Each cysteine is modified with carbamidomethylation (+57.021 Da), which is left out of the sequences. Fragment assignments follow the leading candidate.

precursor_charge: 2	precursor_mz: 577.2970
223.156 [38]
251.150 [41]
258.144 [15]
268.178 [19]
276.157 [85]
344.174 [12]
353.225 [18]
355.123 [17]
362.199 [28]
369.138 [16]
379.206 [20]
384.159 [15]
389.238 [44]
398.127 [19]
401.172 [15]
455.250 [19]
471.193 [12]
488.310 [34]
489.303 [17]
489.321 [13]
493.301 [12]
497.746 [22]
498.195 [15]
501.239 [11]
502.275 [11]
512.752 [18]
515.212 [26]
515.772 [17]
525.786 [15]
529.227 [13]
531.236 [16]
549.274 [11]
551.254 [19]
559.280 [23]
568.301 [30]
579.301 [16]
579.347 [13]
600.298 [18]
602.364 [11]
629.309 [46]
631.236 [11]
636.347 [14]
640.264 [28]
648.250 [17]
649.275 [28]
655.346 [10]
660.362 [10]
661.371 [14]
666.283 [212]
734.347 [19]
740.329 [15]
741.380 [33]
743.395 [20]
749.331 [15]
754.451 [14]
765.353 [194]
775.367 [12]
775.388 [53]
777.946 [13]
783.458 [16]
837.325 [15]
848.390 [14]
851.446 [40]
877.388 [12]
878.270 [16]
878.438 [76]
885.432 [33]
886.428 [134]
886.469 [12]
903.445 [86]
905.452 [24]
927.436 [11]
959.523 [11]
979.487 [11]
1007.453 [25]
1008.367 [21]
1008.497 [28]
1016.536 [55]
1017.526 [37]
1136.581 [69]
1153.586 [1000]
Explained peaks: y2 +EK = 276.157, y3 +I = 389.238, y4 +V = 488.310, y6 +GD = 660.362, y7 +D = 775.388, y8 +Q = 903.445, y9 +L = 1016.536, b2 +HL = 251.150, b3 +Q = 379.206, b5 +DG = 551.254, b6 +D = 666.283, b7 +V = 765.353, b8 +I = 878.438, y2-H2O = 258.144, y8-H2O = 885.432, y8-NH3 = 886.428, a2 = 223.156, precursor-H2O 2+ = 568.301, precursor = 1153.586
Peptide candidates:
- HLQDGDVIEK (0.99)
Mods: none; Theoretical neutral mass: 1152.5775 Da; Bond coverage: 8 of 9; Taxon: Brucella abortus; Termini: one end was not made by the enzyme

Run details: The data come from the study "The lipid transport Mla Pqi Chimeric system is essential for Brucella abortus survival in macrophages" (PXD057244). Biological source: Brucella abortus. Conditions of this sample: material: cell lysate; extract: Strep-tag affinity pull-down of MpcA (MagStrep XT beads). For digestion, trypsin was used. The mass spectrometer was timsTOF Pro.